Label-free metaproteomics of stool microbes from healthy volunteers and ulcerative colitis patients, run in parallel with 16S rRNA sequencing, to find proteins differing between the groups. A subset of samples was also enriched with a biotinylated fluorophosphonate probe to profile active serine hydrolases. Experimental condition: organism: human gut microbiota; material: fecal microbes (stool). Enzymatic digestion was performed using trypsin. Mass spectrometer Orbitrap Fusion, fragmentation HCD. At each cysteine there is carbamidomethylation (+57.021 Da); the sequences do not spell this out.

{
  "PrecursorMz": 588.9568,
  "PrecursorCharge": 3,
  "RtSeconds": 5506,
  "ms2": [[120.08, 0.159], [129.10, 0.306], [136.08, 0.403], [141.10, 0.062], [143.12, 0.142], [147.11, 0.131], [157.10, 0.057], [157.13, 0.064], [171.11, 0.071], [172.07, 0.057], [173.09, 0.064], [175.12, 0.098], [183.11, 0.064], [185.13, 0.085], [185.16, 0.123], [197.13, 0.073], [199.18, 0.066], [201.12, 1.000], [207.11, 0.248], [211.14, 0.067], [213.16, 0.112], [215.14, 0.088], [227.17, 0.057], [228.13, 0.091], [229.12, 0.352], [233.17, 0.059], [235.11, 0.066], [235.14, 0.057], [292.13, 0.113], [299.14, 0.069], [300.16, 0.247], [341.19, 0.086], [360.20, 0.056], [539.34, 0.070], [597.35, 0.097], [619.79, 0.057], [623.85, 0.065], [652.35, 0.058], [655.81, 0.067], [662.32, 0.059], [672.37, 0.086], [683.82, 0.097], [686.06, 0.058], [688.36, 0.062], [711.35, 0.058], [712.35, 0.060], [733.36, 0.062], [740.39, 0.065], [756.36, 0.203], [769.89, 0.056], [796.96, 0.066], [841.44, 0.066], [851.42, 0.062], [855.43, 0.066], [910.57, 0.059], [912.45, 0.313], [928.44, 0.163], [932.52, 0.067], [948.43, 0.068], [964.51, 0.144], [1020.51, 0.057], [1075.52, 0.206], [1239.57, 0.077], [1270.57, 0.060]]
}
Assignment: DIAVGAYYGVSQAEGHK [very high, 99%]
Error: +0.4 ppm
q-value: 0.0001
Measured neutral mass: 1763.849 Da
Order not shown by the fragments: D1-I2, G5-A6, S11-E14, G15-H16
Peak identities: [(147.11, "y1+"), (341.19, "y3+"), (756.36, "y7+"), (855.43, "y8+"), (912.45, "y9+"), (1075.52, "y10+"), (619.79, "y11++"), (683.82, "y13++"), (733.36, "y14++"), (229.12, "b2+"), (300.16, "b3+"), (129.10, "y1-H2O+"), (201.12, "a2+"), (143.12, "internal AV-CO"), (157.10, "internal VG"), (157.13, "internal IA-CO"), (171.11, "internal AV"), (185.13, "internal IA"), (207.11, "internal AY-CO"), (228.13, "internal AVG"), (235.11, "internal AY"), (292.13, "internal GAY"), (136.08, "Imm-Y")]